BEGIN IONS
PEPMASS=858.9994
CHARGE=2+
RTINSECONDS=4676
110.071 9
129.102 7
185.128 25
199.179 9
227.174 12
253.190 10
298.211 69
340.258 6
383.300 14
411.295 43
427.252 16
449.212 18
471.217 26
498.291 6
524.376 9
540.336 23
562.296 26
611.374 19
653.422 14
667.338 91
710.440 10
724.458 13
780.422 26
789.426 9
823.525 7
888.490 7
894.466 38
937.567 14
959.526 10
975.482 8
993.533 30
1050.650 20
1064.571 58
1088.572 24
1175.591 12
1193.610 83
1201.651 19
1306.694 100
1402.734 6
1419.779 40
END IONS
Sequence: LAIILEAVNLPVHDIS, probability 99%
Chemical formula: C79H133N19O23
Calculated monoisotopic mass: 1715.9822 Da
Precursor mass error: +1.2 ppm
Share of listed intensity explained: 84%
Cleavages seen: 10 of 15
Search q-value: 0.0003
Organism: Bos taurus
Observed mass: 1715.984 Da
Peak identities: 110.071 -> imm. H; 185.128 -> b(2); 199.179 -> internal II-CO; 227.174 -> internal II; 298.211 -> b(3); 340.258 -> internal IIL; 383.300 -> a(4); 411.295 -> b(4); 427.252 -> internal ILEA; 449.212 -> internal PVHD; 471.217 -> y(4); 524.376 -> b(5); 562.296 -> internal PVHDI; 653.422 -> b(6); 667.338 -> y(6); 724.458 -> b(7); 780.422 -> y(7); 823.525 -> b(8); 894.466 -> y(8); 937.567 -> b(9); 993.533 -> y(9); 1050.650 -> b(10); 1064.571 -> y(10); 1175.591 -> y(11)-H2O; 1193.610 -> y(11); 1306.694 -> y(12); 1419.779 -> y(13)

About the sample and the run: Biological source: Bos taurus. Enzyme: none (no digestion step).